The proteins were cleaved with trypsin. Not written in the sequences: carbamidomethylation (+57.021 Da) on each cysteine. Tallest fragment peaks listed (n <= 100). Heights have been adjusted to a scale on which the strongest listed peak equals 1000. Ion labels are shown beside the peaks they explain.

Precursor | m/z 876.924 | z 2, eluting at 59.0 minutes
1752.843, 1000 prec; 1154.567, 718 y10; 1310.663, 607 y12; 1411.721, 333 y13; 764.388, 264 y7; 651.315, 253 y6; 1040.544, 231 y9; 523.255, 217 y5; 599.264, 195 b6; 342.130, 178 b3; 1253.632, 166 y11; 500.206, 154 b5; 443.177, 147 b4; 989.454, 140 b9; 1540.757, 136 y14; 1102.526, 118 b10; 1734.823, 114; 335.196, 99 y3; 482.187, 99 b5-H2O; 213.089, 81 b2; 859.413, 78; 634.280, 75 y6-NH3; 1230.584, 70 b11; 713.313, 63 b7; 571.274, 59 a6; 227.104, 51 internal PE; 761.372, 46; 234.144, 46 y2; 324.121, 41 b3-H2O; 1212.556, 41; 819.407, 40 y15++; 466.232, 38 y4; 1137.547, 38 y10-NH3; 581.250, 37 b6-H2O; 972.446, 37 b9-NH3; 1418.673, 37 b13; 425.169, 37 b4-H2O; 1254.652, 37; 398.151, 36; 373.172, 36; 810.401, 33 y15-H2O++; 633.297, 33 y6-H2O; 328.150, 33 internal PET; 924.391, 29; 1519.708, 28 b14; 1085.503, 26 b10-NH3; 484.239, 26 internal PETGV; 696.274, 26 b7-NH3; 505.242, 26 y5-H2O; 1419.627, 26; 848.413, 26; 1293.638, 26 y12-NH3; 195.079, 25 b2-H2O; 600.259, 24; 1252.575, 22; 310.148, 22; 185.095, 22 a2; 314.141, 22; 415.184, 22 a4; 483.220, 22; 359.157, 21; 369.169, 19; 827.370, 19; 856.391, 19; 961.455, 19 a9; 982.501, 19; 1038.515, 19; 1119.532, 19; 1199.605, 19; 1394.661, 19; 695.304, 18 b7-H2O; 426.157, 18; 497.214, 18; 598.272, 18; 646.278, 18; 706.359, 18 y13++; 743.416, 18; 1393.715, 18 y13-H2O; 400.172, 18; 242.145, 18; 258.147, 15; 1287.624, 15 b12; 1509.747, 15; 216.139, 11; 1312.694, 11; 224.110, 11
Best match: DPETGVNYLIQGMTSK - firm, 99%
Chemical formula: C75H121N19O27S
Intensity explained: 87%
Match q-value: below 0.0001
Measured neutral mass: 1751.833 Da
Residues whose order the peaks leave open: Y8-L9, S15-K16